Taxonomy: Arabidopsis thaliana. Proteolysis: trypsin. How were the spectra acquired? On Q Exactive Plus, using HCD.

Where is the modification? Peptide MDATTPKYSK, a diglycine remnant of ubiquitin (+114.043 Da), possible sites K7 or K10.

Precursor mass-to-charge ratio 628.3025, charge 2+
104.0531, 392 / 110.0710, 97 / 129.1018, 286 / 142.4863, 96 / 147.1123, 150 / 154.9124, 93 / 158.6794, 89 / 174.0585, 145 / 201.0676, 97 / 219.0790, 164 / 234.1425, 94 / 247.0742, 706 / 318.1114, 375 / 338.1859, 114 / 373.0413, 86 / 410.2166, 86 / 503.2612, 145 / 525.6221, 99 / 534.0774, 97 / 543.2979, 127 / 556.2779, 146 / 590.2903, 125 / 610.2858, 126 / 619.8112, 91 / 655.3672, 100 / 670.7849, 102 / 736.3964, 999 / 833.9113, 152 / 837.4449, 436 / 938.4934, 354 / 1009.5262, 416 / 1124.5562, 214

Result: site K7, MDATTPK(gg)YSK. K7, not K10, is consistent with y1 at 147.1123 and y2 at 234.1425.

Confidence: 0.99
Ion assignments: y1 (147.11); y2 (234.14); y5 (736.40); y6 (837.44); y7 (938.49); y8 (1009.53); y9 (1124.56); b2 (247.07); b3 (318.11); y1-H2O (129.10); y6-H2O++ (410.22); a2 (219.08); PK(gg)Y internal (503.26); PK(gg)YS internal (590.29); immonium M (104.05)